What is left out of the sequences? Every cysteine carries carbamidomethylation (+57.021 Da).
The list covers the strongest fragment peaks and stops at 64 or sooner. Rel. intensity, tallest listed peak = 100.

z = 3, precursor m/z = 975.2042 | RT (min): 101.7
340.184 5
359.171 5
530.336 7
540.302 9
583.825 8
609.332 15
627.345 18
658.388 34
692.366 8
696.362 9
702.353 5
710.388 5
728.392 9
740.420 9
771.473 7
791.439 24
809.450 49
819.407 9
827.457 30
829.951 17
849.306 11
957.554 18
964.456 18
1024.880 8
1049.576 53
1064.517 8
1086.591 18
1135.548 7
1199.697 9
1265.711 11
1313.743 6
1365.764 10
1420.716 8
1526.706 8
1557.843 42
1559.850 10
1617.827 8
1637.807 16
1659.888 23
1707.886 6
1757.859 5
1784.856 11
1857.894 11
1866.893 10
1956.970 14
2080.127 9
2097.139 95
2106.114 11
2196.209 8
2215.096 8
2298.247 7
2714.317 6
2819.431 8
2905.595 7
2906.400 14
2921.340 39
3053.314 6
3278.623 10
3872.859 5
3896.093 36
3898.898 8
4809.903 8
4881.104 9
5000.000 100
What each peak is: internal PEI 340.184, internal PFN 359.171, y4 530.336, internal PEIVT 540.302, b6-H2O 609.332, b6 627.345, y5 658.388, b7-H2O 710.388, b7 728.392, y6 771.473, b8-H2O 809.450, b8 827.457, y13++ 829.951, y7 957.554, y8 1086.591, b12 1265.711, y12 1557.843, b16-NH3 1707.886, y17-NH3 2080.127, y17 2097.139, y18 2196.209
Peptide matches:
* SIAQNLTVPEIVTPFNIEWLQELIR: almost certain
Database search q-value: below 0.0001
Precursor neutral mass: 2922.591 Da
Order not shown by the fragments: S1-L6, P9-V12, P14-I17, E22-R25

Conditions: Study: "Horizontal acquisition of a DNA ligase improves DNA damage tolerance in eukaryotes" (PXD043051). The sample was sourced from Adineta vaga. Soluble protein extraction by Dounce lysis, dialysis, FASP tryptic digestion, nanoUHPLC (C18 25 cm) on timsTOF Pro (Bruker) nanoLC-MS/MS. Recorded for this sample: material: whole animal soluble protein extract. Proteins were cut into peptides with trypsin. Instrument used: timsTOF Pro.